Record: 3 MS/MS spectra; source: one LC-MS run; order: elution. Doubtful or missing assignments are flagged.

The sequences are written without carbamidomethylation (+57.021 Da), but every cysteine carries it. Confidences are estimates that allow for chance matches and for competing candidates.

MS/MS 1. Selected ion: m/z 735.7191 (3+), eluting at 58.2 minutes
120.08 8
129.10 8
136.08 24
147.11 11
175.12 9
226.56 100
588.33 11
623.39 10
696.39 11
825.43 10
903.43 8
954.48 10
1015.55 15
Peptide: NKPLAVIGGGDSAAEEATYLTK
Reliability: tentative, 60%
Alternative assignments: none close
Explained peaks: y1 (147.11), y6 (696.39), y7 (825.43), y8 (954.48), b6 (623.39), y1-H2O (129.10), imm. Y (136.08)

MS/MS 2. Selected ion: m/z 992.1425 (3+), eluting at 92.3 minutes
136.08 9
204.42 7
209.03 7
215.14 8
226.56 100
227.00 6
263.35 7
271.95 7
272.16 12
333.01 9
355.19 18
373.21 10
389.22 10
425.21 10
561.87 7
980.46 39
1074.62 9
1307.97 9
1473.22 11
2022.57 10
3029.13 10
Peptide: SALTIQFIQSHFVDEYDPTIEDSYR
Reliability: tentative, 60%
Alternative assignments: none close
Explained peaks: y3 (425.21), y8 (980.46), b3 (272.16), b4 (373.21), b4-H2O (355.19), IQF internal (389.22), imm. Y (136.08)

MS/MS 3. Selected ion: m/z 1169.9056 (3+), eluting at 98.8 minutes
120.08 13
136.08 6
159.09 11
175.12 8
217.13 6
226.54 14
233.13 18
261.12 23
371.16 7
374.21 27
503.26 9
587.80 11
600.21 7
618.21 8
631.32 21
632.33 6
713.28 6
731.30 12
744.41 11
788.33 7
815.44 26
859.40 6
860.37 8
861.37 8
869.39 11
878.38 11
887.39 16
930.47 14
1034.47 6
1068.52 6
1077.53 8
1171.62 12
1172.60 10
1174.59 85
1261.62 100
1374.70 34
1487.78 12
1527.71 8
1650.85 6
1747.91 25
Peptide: ERAARAAAGTSQAEDFQPFTTSWGLPTSQAGAAR
Reliability: tentative, 60%
Alternative assignments: none close
Explained peaks: y1 (175.12), y4 (374.21), y16 (1650.85), y17 (1747.91), imm. F (120.08), imm. W (159.09)

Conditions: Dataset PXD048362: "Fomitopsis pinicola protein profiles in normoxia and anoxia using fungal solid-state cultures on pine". Organism of origin: Fomitopsis pinicola. The proteins underwent trypsin digestion. The experiment used Orbitrap Exploris 480 as its mass spectrometer.